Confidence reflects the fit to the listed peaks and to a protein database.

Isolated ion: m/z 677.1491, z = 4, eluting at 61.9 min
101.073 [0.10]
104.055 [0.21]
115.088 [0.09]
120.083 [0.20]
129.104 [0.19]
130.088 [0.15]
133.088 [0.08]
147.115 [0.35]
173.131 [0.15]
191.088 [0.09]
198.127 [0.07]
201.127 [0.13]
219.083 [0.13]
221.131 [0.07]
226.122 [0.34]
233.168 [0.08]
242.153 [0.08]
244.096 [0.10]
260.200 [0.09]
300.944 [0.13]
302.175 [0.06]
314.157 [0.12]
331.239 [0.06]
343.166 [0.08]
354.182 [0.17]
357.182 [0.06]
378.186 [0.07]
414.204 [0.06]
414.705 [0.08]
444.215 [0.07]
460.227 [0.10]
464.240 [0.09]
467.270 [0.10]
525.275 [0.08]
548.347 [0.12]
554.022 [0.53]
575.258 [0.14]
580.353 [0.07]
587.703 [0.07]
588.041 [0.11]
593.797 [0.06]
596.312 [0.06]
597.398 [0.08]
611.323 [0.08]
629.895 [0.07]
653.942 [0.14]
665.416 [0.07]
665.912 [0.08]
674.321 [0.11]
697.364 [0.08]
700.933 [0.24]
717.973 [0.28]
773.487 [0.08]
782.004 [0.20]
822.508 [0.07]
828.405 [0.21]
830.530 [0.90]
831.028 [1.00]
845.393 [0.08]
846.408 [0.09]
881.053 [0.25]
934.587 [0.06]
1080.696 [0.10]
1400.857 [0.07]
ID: MSIQDVATVTPQQLINIRPVVAAIK (very strong)
Chemical formula: C120H209N33O35S; Monoisotopic mass: 2704.5310 Da; Precursor mass error: +13.4 ppm; Share of listed intensity explained: 78%; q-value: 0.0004; Measured neutral mass: 2704.567 Da
Labelled peaks:
ion	m/z
immonium Q	101.073
immonium M	104.055
y1-H2O	129.104
y1-NH3	130.088
y1	147.115
int. SI-CO	173.131
a2	191.088
int. PQ-CO	198.127
int. SI	201.127
b2	219.083
int. PQ	226.122
int. IQ	242.153
int. QD	244.096
y2	260.200
int. TVT	302.175
b3-H2O	314.157
y3	331.239
int. QDV	343.166
int. PQQ	354.182
int. IQD	357.182
int. QDVA	414.204
int. SIQD	444.215
b4	460.227
int. PQQL	467.270
y15(3+)	554.022
b5	575.258
int. PQQLI	580.353
y16(3+)	587.703
y16(3+) 13C	588.041
y11(2+)	597.398
y12(2+)	653.942
b6	674.321
y13(2+)	717.973
y14-NH3(2+)	773.487
y14(2+)	782.004
b8-H2O	828.405
y15(2+)	830.530
y15(2+) 13C	831.028
b8	846.408
y16(2+)	881.053
y10	1080.696

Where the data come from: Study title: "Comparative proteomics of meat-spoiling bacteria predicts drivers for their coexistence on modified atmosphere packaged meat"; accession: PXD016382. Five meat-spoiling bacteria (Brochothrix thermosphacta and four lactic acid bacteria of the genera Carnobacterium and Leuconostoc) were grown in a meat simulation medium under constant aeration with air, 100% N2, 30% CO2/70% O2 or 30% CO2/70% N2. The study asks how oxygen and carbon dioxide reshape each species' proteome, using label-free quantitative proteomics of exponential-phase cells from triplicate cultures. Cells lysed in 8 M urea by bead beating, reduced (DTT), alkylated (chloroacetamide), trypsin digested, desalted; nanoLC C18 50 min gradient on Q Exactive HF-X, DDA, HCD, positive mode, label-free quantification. Sample conditions: material: bacterial cells; medium: meat simulation medium; time: exponential growth phase. Digested with trypsin. The fragmentation method was HCD, and the measurements were made on Q Exactive HF-X.